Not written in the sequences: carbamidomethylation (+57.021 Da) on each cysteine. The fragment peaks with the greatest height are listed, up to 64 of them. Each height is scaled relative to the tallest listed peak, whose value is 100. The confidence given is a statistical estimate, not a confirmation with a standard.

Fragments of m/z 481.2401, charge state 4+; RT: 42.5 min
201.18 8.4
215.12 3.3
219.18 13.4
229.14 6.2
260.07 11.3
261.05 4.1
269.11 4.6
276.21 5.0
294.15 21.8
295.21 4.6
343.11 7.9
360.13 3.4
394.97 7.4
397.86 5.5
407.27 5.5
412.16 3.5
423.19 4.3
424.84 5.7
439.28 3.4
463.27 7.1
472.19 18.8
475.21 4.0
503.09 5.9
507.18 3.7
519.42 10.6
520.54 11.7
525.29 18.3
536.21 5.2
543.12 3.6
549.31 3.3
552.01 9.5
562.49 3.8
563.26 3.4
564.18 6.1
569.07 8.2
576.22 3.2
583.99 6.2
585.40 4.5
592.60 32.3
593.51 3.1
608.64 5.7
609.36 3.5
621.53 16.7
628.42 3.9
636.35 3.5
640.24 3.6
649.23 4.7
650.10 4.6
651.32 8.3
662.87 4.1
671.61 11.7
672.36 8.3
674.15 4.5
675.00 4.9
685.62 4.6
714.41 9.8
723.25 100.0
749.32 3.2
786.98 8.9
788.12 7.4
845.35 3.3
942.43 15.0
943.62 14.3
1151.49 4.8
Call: FAMKPMNCPGHMLIFK
How sure: 0.99
Elemental formula: C87H136N22O19S4 | Calculated monoisotopic mass: 1920.9235 Da | Mass error: +4.1 ppm | Intensity explained: 51% | Cleavages seen: 10 of 15 | Protein match: Threonine--tRNA ligase 2 (thrZ, P18256) | Protein positions: 329-344 | Taxon: Bacillus subtilis | Observed mass: 1920.931 Da | Stretches of unproven order: F1-A2, P5-N7, G10-H11, F15-K16
Marked peaks: y2 at 294.15, y3 at 407.27, y4 at 520.54, y5 at 651.32, y7 at 845.35, y8 at 942.43, y8^2 at 472.19, y9^2 at 552.01, y12^2 at 723.25, y13^2 at 786.98, y13^3 at 525.29, b2 at 219.18, b11^2 at 636.35, y2-H2O at 276.21, b2-H2O at 201.18, y15^3 or b15^3 at 592.60

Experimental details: The sample was prepared from Bacillus subtilis subsp. subtilis NCIB 3610 = ATCC 6051 = DSM 10. Recorded for this sample: strain: NCIB 3610; material: pellicle biofilm cells; time: 32 h. Protease used: trypsin. The fragmentation method was HCD. MS2 resolution: low (0.5 m/z tolerance).